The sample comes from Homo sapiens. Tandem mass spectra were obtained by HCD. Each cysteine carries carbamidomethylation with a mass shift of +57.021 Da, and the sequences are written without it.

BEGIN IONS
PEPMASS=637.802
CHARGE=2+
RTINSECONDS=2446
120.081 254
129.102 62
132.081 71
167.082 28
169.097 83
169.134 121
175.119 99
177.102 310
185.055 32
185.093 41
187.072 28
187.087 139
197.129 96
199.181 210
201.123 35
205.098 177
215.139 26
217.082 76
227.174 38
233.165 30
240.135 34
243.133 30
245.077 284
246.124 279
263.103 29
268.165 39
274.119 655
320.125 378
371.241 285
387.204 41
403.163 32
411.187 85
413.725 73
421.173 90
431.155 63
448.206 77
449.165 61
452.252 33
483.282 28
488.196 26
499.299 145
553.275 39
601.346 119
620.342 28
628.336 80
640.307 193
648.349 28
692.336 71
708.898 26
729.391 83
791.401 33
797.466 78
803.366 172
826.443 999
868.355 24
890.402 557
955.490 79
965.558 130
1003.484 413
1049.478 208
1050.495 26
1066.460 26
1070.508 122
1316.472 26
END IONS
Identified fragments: y7 at 826.443, b3 at 320.125, a2 at 177.102, y3 at 371.241, int DE at 245.077, immonium F at 120.081, b2 at 205.098, y4 at 499.299, b2-H2O at 187.087, y9 at 1070.508, int PV-CO at 169.134, y1 at 175.119, int PV at 197.129, a4 at 421.173, y6 at 729.391, y5 at 628.336, y8 at 955.490, int DE-CO at 217.082, y7++ at 413.725, b4-H2O at 431.155, b4 at 449.165, int FD at 263.103
Peptide: GFDEPTEQPVR
Match confidence: 0.99
Formula: C55H83N15O20
Calculated mass: 1273.5939 Da
From protein: Jupiter microtubule associated homolog 1 (JPT1, Q9UK76)
Position in protein: 33-43
Observed mass: 1273.589 Da